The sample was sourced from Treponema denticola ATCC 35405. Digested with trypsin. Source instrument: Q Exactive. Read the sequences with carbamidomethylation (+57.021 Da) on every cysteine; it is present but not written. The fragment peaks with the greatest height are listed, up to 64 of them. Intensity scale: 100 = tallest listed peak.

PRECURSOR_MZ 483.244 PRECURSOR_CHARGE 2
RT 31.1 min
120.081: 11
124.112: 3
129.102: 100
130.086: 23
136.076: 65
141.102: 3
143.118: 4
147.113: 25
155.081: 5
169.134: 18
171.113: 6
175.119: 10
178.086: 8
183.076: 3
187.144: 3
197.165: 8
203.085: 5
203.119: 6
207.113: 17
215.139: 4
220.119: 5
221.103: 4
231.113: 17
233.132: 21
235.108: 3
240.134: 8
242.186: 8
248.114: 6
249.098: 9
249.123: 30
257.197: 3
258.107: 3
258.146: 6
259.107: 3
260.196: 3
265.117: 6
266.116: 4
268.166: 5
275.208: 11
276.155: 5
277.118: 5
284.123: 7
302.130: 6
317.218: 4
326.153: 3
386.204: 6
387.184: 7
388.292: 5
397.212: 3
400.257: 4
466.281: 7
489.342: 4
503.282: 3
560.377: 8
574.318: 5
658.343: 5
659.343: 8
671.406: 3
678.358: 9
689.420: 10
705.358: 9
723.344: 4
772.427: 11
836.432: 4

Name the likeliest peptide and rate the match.
M(+15.99)IMAVQEK - 95%; MIM(+15.99)AVQEK - 5%

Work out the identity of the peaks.
y(1)-H2O = 129.10; y(1) = 147.11; y(1)-NH3 = 130.09; a(2) = 233.13; y(6) = 705.36; y(3)-NH3 = 387.18; y(3)-H2O = 386.20; y(2)-H2O = 258.15; y(2) = 276.16; y(5) = 574.32; y(4) = 503.28

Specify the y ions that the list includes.
y1, y2, y4, y5 and y6.

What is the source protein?
AMP-binding protein (TDE_0040, Q73RP5), residues 135 to 142.

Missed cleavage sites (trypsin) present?
No.